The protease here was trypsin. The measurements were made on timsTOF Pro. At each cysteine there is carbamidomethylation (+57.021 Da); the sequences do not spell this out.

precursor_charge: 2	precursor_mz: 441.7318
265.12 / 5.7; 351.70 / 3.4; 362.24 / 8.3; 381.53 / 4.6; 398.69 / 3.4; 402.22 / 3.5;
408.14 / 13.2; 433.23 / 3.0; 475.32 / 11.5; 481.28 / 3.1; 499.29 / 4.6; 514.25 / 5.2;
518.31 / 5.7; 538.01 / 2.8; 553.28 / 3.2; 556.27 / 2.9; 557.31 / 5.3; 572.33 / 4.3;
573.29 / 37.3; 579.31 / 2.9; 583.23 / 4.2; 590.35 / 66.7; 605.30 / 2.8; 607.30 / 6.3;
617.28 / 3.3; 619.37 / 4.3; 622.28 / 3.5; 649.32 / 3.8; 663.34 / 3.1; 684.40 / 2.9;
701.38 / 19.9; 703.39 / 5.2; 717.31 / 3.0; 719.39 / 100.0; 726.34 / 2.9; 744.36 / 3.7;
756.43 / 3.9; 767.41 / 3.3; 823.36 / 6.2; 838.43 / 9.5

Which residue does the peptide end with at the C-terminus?
K (lysine).

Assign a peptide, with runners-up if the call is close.
YEDIKSK, confident

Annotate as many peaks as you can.
- y3, 362.24
- y4, 475.32
- y5, 590.35
- y6, 719.39
- b3, 408.14
- b5, 649.32
- y5-H2O, 572.33
- y6-H2O, 701.38
- a2, 265.12

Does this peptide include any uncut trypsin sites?
1, on the C-terminal side of K5.